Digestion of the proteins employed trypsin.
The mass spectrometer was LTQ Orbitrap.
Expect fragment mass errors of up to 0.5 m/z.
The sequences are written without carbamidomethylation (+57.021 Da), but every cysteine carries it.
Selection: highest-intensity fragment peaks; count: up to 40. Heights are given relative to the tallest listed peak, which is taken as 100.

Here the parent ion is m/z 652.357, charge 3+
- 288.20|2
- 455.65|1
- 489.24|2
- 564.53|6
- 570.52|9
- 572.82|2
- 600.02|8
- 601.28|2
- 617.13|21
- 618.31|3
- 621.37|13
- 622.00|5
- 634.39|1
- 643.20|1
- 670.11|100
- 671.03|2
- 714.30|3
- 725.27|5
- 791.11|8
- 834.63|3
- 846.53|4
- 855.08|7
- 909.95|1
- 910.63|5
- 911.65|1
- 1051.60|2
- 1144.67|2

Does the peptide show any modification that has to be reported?
No modification to report.

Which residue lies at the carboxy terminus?
Arginine (R)

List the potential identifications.
FVQNQPPPHPVLSPELR, probability 99%

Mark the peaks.
288.20 = y2+; 489.24 = b4+; 570.52 = y15+++; 601.28 = y5+; 617.13 = b5+; 618.31 = b5+ isotope; 621.37 = y11++ or b11++; 670.11 = y12++; 791.11 = y14++; 834.63 = b15++; 855.08 = y15++; 910.63 = y8+; 911.65 = y8+ isotope; 1144.67 = y10+

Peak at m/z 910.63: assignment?
The peak at m/z 910.63 comes from y8+, that is, the last 8 residues (PVLSPELR), charge 1+.

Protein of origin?
La related protein-like (Os01g0266000, A0A5S6RAS6), residues 313 to 329 (other genes whose proteins hold it: 1).